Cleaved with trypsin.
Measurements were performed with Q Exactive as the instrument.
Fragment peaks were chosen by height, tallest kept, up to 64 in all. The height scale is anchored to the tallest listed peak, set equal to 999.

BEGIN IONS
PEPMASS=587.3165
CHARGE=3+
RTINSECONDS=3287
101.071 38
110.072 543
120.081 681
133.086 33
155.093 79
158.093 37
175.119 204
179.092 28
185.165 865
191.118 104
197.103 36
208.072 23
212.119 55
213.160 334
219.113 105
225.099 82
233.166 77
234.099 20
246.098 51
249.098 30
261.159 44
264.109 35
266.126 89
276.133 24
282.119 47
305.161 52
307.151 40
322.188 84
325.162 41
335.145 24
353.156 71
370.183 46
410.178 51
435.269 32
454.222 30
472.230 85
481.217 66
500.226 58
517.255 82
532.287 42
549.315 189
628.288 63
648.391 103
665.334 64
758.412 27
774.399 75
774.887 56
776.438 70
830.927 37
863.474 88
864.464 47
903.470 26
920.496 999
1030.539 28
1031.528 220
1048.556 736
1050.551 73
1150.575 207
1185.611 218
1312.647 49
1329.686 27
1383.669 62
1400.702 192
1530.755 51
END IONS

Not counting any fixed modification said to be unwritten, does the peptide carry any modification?
Negative.

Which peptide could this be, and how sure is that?
VLFAGSHQGSQVNLFR, 0.99

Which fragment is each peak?
101.071 → immonium Q
110.072 → immonium H
120.081 → immonium F
158.093 → y1-NH3
175.119 → y1
185.165 → a2
191.118 → internal-FA-CO
197.103 → internal-SH-CO
213.160 → b2
219.113 → internal-FA
225.099 → internal-SH
233.166 → internal-LF-CO
261.159 → internal-LF
264.109 → internal-GSH-H2O
266.126 → internal-HQ
276.133 → internal-FAG
282.119 → internal-GSH
305.161 → y2-NH3
322.188 → y2
335.145 → internal-SHQ-H2O
353.156 → internal-SHQ
410.178 → internal-GSHQ
435.269 → y3
532.287 → y4-NH3
549.315 → y4
648.391 → y5
665.334 → y12^2
774.399 → y14^2
776.438 → y6
830.927 → y15^2
863.474 → y7
903.470 → y8-NH3
920.496 → y8
1030.539 → y9-H2O
1031.528 → y9-NH3
1048.556 → y9
1185.611 → y10
1312.647 → y12-NH3
1383.669 → y13-NH3
1400.702 → y13
1530.755 → y14-NH3